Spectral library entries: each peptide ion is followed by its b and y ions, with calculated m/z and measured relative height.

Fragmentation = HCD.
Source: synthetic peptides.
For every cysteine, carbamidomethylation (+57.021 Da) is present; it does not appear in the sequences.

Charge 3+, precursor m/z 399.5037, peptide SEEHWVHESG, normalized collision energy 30
163.071 100 y(2)
217.082 78 b(2)
242.095 4 b(4)^2+
292.114 20 y(3)
426.193 73 y(7)^2+
429.173 100 y(4)
453.199 96 b(7)^2+
483.183 16 b(4)
490.715 29 y(8)^2+
517.720 16 b(8)^2+
528.241 39 y(5)
555.236 24 y(9)^2+
669.263 22 b(5)
714.321 69 y(6)
768.331 35 b(6)
851.379 8 y(7)

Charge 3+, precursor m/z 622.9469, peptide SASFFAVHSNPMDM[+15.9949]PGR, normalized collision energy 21
159.076 29 b(2)
246.108 10 b(3)
329.193 3 y(3)
393.177 2 b(4)
410.178 17 y(7)^2+
476.229 5 y(4)
524.746 3 b(10)^2+
540.245 2 b(5)
573.272 2 b(11)^2+
579.245 9 y(10)^2+
591.255 11 y(5)
611.282 6 b(6)
628.779 9 y(11)^2+
664.298 22 y(12)^2+
722.296 2 y(6)
737.832 65 y(13)^2+
811.366 29 y(14)^2+
819.349 10 y(7)
846.861 3 b(16)^2+
854.882 100 y(15)^2+
890.401 5 y(16)^2+
1020.424 2 y(9)
1048.485 5 b(10)
1157.483 1 y(10)

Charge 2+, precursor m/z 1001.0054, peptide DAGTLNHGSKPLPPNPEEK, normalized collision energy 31
276.155 11 y(2)
345.140 6 b(4)
502.251 42 y(4)
616.294 7 y(5)
709.326 19 b(7)
713.346 12 y(6)
715.375 5 y(13)^2+
750.384 13 b(15)^2+
766.348 8 b(8)
810.399 100 y(7)
828.939 13 y(15)^2+
863.431 7 b(17)^2+
907.973 8 y(17)^2+
927.953 20 b(18)^2+
943.492 19 y(18)^2+
981.475 21 b(10)
1020.536 13 y(9)
1191.612 45 b(12)
1292.684 27 y(12)
1429.743 17 y(13)
1499.760 24 b(15)
1543.786 5 y(14)

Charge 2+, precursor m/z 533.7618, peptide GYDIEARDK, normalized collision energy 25
147.113 13 y(1)
221.092 47 b(2)
336.119 73 b(3)
366.206 33 y(6)^2+
423.719 67 y(7)^2+
449.203 7 b(4)
489.278 47 y(4)
505.251 20 y(8)^2+
618.321 100 y(5)
731.405 47 y(6)
846.432 100 y(7)
920.411 20 b(8)

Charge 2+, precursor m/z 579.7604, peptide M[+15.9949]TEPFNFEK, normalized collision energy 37
147.113 27 y(1)
249.090 73 b(2)
276.155 19 y(2)
378.133 15 b(3)
391.198 33 y(6)^2+
423.224 33 y(3)
506.243 20 y(8)^2+
537.267 41 y(4)
684.335 33 y(5)
781.388 100 y(6)
910.430 8 y(7)
1011.478 4 y(8)

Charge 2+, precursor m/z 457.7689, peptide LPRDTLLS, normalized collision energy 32
106.050 14 y(1)
211.144 1 b(2)
219.134 11 y(2)
292.164 3 b(5)^2+
348.706 1 b(6)^2+
367.245 2 b(3)
482.272 2 b(4)
583.320 35 b(5)
696.404 100 b(6)
801.446 6 y(7)
809.488 14 b(7)

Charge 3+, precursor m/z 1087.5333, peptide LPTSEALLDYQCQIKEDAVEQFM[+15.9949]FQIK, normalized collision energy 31
147.113 12 y(1)
211.144 34 b(2)
260.197 16 y(2)
268.166 6 y(4)^2+
312.192 13 b(3)
388.255 13 y(3)
399.224 6 b(4)
528.266 24 b(5)
535.324 24 y(4)
599.304 59 b(6)
682.359 11 y(5)
712.388 50 b(7)
814.903 14 y(13)^2+
825.472 8 b(8)
829.428 16 y(6)
871.445 5 y(14)^2+
940.499 25 b(9)
957.486 18 y(7)
1015.490 7 y(16)^2+
1038.501 6 b(18)^2+
1079.519 17 y(17)^2+
1086.529 32 y(8)
1088.036 100 b(19)^2+
1103.562 7 b(10)
1161.051 32 y(18)^2+
1185.597 15 y(9)
1218.564 34 y(19)^2+
1256.634 18 y(10)
1275.106 30 y(20)^2+
1331.648 16 y(21)^2+
1367.167 16 y(22)^2+
1371.661 17 y(11)
1475.204 5 y(24)^2+
1500.704 18 y(12)
1525.728 15 y(25)^2+
1628.799 12 y(13)